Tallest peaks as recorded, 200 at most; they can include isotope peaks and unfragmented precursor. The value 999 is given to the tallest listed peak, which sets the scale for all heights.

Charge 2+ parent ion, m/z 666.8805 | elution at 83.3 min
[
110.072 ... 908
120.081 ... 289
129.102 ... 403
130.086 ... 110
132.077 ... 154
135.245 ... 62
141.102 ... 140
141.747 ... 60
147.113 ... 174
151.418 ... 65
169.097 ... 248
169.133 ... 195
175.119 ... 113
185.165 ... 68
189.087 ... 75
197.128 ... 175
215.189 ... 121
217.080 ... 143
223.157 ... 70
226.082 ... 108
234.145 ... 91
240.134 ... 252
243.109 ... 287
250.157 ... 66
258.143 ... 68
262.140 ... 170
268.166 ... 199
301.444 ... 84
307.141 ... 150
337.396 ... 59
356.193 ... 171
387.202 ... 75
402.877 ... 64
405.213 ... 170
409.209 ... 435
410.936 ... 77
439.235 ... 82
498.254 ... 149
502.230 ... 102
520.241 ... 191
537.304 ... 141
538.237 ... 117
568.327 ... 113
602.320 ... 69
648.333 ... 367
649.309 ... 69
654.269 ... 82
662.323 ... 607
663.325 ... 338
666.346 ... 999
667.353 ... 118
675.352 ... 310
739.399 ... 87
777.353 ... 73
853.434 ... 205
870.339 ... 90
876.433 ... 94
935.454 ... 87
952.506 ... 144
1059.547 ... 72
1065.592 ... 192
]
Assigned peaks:
mz,ion
129.102,y1-H2O
130.086,y1-NH3
141.102,a2
147.113,y1
169.097,b2
234.145,y2
250.157,b3-H2O
268.166,b3
498.254,y4
739.399,y7
853.434,y8
952.506,y9
1065.592,y10
Peptide call: APVLVNAAVTYSK
Estimated probability: 99%
Modified residues: none | Chemical formula: C61H101N15O18 | Backbone bonds with an ion: 8 of 12 | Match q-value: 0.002 | Species: Sus scrofa

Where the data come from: The sample comes from Sus scrofa domesticus. Proteolysis: trypsin. These are HCD spectra acquired on Q Exactive HF.